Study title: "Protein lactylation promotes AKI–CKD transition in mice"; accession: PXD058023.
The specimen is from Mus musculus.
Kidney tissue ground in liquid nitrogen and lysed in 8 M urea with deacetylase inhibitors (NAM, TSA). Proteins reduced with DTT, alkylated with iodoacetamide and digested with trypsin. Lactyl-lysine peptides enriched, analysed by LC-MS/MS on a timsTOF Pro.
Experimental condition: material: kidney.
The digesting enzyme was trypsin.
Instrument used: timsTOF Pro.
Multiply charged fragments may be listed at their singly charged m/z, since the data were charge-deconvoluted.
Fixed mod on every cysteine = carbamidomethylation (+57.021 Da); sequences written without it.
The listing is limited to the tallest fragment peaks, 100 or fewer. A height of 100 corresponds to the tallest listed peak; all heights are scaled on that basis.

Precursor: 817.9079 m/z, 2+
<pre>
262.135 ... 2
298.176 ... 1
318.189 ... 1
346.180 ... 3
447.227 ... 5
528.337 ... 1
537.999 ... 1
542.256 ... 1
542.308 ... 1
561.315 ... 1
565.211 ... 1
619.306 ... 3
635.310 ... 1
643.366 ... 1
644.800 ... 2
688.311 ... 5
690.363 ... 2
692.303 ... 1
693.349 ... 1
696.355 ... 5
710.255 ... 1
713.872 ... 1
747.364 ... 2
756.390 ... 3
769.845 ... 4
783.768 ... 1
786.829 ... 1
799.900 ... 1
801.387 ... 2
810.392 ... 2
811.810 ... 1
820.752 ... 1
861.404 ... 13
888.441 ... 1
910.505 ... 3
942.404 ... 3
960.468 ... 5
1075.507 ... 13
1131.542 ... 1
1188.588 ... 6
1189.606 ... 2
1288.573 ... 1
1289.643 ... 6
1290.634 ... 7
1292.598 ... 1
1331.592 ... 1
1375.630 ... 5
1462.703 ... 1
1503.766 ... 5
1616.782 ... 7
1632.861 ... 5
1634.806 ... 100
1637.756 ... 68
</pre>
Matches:
#1 MK(+86.04)TLDVNQDSELR (prob. 90%)
Modifications: hydroxyisobutyrylation on K2
Molecular formula: C67H115N19O26S
Error: +1.9 ppm
Matched intensity: 53%
Cleavages seen: 9 of 12
Observed mass: 1633.801 Da
Ion assignments: 318.189 a2, 346.180 b2, 447.227 b3, 542.308 b4-H2O, 619.306 y5, 747.364 y6, 756.390 b6-H2O, 861.404 y7, 888.441 b7, 960.468 y8, 1075.507 y9, 1131.542 b9, 1188.588 y10, 1289.643 y11, 1503.766 y12, 1634.806 prec